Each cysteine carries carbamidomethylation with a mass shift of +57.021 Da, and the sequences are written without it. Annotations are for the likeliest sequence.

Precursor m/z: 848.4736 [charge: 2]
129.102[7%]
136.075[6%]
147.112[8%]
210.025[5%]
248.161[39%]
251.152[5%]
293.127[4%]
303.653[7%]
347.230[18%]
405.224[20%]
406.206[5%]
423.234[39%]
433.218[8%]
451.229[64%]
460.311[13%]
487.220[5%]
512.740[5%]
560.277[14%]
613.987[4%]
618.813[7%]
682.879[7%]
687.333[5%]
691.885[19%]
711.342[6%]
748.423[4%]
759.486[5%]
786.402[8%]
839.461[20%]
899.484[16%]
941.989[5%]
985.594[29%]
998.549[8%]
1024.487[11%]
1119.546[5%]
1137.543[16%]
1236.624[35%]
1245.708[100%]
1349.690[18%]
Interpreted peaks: 1245.708 [y11], 451.229 [b4], 248.161 [y2], 423.234 [a4], 1236.624 [b11], 985.594 [y9], 839.461 [p-H2O 2+], 691.885 [y12 2+], 1349.690 [b12], 347.230 [y3], 1137.543 [b10], 560.277 [b10-H2O 2+], 460.311 [y4], 1024.487 [b9], 147.112 [y1], 433.218 [b4-H2O], 682.879 [y12-H2O 2+], 618.813 [b11 2+], 129.102 [y1-H2O], 711.342 [b6], 136.075 [imm. Y], 487.220 [int. PYPE], 512.740 [b9 2+], 1119.546 [b10-H2O], 687.333 [int. PYPESL], 251.152 [int. LH], 759.486 [y7], 748.423 [y13 2+]
Call: EALHPYPESLVIVTK, secure
Formula: C79H126N18O23 | Calculated monoisotopic mass: 1694.9243 Da | Matched intensity: 86% | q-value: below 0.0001 | Species: Amycolatopsis mediterranei | Measured neutral mass: 1694.933 Da

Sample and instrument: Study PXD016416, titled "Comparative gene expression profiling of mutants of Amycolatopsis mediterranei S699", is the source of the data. The sample under study is from Amycolatopsis mediterranei S699. Sample conditions: material: cells. The protease here was trypsin. Instrument of acquisition: Q Exactive.